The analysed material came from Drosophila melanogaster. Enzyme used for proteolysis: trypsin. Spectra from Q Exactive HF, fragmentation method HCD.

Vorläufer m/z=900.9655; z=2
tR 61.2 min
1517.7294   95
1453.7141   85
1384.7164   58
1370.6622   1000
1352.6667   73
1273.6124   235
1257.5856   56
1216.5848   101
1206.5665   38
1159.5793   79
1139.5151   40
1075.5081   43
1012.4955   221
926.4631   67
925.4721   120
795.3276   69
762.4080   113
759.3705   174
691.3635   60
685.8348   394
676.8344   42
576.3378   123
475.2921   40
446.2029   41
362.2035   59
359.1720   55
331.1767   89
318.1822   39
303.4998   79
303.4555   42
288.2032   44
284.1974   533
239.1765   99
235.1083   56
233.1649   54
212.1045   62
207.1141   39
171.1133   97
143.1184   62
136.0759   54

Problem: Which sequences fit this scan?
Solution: GLIFPGGFSYADTLGSAK [near certain]

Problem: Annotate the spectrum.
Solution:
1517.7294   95 y15
1453.7141   85 unknown
1384.7164   58 unknown
1370.6622   1000 y14
1352.6667   73 y14-H2O
1273.6124   235 y13
1257.5856   56 unknown
1216.5848   101 y12
1206.5665   38 unknown
1159.5793   79 y11
1139.5151   40 unknown
1075.5081   43 unknown
1012.4955   221 y10
926.4631   67 unknown
925.4721   120 y9
795.3276   69 unknown
762.4080   113 y8
759.3705   174 y15++
691.3635   60 y7
685.8348   394 y14++
676.8344   42 y14-H2O++
576.3378   123 y6
475.2921   40 y5
446.2029   41 internal PGGFS
362.2035   59 y4
359.1720   55 internal FPGG
331.1767   89 unknown
318.1822   39 unknown
303.4998   79 unknown
303.4555   42 unknown
288.2032   44 unknown
284.1974   533 b3
239.1765   99 unknown
235.1083   56 internal FS
233.1649   54 unknown
212.1045   62 internal PGG
207.1141   39 internal FS-CO
171.1133   97 b2
143.1184   62 a2
136.0759   54 Y immonium

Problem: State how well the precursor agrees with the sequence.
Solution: Calc. m/z 900.9620, error +3.9 ppm.

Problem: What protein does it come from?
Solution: Phosphoribosylformylglycinamidine synthase (Pfas, P35421), residues 1132 to 1149.

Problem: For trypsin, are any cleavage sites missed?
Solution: None were missed.